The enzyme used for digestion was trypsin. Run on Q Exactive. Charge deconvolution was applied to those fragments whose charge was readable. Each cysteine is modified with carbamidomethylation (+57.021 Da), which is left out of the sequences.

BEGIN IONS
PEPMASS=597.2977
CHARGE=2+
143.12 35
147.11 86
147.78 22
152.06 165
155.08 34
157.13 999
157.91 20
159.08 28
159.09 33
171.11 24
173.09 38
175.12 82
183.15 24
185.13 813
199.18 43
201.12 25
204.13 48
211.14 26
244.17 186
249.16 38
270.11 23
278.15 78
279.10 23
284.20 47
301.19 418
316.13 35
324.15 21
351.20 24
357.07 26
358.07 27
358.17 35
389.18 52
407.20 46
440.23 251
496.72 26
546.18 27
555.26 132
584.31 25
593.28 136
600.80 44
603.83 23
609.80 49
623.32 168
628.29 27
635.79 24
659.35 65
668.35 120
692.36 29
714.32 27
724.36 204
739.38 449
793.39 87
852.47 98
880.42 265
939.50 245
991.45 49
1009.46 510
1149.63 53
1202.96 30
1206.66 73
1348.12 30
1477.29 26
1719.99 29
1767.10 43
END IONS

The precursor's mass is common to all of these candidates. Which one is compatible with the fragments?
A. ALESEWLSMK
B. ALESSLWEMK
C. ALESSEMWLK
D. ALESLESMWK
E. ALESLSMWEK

B (ALESSLWEMK). b and y ions matched to peaks: 6 for A, 8 for B, 5 for C, 5 for D and 6 for E.

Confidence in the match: 0.99
Assignments: 147.11 y1, 157.13 a2, 159.09 imm(W), 185.13 b2, 201.12 SL internal, 278.15 y2, 316.13 WE internal, 389.18 y3-H2O, 407.20 y3, 496.72 y8-NH3^2+, 593.28 y4, 793.39 y6, 880.42 y7, 991.45 y8-H2O, 1009.46 y8